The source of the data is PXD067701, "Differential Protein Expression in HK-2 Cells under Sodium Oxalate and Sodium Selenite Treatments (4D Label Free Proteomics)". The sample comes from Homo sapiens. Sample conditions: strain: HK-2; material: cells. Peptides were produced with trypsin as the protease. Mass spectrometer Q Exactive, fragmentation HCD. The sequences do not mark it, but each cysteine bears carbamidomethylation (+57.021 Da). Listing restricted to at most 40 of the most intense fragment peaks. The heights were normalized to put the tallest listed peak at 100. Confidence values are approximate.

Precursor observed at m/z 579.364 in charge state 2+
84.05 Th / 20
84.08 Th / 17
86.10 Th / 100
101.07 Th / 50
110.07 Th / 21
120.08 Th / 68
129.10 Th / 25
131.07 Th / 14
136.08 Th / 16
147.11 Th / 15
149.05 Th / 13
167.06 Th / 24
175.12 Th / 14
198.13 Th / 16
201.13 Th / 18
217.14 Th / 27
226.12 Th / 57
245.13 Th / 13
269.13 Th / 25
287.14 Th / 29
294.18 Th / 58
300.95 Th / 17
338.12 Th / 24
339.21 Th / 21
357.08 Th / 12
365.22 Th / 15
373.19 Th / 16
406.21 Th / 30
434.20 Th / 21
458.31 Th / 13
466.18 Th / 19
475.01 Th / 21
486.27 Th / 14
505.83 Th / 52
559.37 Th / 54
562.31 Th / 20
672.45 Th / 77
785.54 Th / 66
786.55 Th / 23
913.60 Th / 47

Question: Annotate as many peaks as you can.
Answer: 86.10 (imm. L/I); 672.45 (y_6); 120.08 (imm. F); 785.54 (y_7); 226.12 (int. PQ); 559.37 (y_5); 505.83 (y_9^2); 101.07 (imm. Q); 913.60 (y_8); 217.14 (a_2); 339.21 (int. PQI); 84.05 (imm. Q-17); 373.19 (b_3); 198.13 (int. PQ-28); 175.12 (y_1); 486.27 (b_4); 245.13 (b_2); 458.31 (y_4)

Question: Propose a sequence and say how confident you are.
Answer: FPQILTLIGR
Estimated probability: 0.99

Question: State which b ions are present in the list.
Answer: b2, b3 and b4.

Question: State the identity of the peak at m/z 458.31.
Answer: The peak at m/z 458.31 is the ion y_4, which here means the last 4 residues (LIGR), charge 1+.

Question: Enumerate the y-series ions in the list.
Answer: y1, y4, y5, y6, y7, y8 and y9.

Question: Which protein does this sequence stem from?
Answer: Endoplasmic reticulum aminopeptidase 1 (ERAP1, Q9NZ08), residues 832 to 841.